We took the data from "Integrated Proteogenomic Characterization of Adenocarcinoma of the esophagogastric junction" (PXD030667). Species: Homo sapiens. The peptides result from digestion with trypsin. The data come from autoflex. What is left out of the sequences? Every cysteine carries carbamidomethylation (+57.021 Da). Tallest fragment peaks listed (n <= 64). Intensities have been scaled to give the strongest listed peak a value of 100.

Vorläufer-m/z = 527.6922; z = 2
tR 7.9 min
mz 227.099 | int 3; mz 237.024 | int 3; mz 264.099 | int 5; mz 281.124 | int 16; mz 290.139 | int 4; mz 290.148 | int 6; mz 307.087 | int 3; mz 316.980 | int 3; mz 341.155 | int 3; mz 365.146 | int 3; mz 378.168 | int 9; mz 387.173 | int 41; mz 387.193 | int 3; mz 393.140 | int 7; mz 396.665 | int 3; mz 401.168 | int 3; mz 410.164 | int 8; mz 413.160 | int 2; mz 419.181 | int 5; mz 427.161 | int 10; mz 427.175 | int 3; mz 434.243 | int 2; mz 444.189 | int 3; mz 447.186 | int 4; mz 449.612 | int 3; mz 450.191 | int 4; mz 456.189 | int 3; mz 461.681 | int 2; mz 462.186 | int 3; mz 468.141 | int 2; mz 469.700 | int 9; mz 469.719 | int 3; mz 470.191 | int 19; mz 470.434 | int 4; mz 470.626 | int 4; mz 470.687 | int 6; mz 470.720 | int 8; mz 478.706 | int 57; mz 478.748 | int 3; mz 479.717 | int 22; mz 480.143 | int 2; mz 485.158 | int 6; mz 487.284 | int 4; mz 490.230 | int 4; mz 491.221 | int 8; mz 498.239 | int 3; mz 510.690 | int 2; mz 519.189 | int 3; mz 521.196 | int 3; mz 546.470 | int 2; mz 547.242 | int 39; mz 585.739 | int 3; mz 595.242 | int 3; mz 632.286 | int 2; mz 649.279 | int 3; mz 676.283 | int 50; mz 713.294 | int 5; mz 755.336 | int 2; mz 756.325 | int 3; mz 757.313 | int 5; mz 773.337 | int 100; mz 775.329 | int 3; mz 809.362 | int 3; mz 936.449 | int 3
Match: S[+79.9663]NPEGAEDR (prob. 0.99)
Mods: phosphorylation on S1 | Bond coverage: 7 of 8 | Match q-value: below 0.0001 | Source protein: BRISC and BRCA1-A complex member 1 (BABAM1, Q9NWV8) | Protein positions: 29-37 | Neutral mass: 1053.370 Da
Annotated peaks: 290.148 -> y2+, 419.181 -> y3+, 490.230 -> y4+, 547.242 -> y5+, 676.283 -> y6+, 773.337 -> y7+, 387.173 -> y7++, 444.189 -> y8++, 401.168 -> y3-H2O+, 755.336 -> y7-H2O+, 756.325 -> y7-NH3+, 378.168 -> y7-H2O++, 281.124 -> b3-H3PO4+, 410.164 -> b4-H3PO4+, 478.706 -> parent-H3PO4++, 519.189 -> parent-NH3++, 227.099 -> int. PE